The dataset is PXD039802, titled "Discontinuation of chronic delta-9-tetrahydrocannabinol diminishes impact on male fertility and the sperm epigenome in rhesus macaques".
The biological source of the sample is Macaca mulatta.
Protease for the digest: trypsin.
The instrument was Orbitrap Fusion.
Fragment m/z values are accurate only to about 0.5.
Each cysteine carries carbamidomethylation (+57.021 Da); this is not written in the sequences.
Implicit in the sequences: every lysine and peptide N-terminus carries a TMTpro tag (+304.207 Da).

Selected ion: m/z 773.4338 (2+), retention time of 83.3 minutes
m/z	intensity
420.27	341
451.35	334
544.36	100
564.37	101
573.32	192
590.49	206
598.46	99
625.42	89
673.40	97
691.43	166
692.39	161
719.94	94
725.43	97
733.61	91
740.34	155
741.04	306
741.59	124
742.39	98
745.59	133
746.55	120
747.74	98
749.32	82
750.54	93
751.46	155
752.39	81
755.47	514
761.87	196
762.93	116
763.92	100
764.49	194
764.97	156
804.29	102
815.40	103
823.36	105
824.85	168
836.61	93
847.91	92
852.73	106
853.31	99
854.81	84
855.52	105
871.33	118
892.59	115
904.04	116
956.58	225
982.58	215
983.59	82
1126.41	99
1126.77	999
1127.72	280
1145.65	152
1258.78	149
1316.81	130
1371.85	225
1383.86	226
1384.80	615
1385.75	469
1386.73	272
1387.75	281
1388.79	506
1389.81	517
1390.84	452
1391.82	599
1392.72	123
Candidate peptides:
- DGLTYQYLIR: 0.99
Mods: only the fixed ones
Monoisotopic mass: 1544.8523 Da
Backbone bonds with an ion: 7 of 9
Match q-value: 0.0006
Neutral mass: 1544.853 Da
Residues whose order the peaks leave open: G2-L3, Y5-Q6
Peaks accounted for: [(420.27, "b1"), (564.37, "y4"), (590.49, "b3"), (673.40, "b4-H2O"), (691.43, "b4"), (764.49, "parent-H2O^2"), (855.52, "y6"), (956.58, "y7"), (982.58, "b6"), (983.59, "b6 13C"), (1126.77, "y9"), (1127.72, "y9 13C"), (1145.65, "b7"), (1258.78, "b8"), (1371.85, "b9")]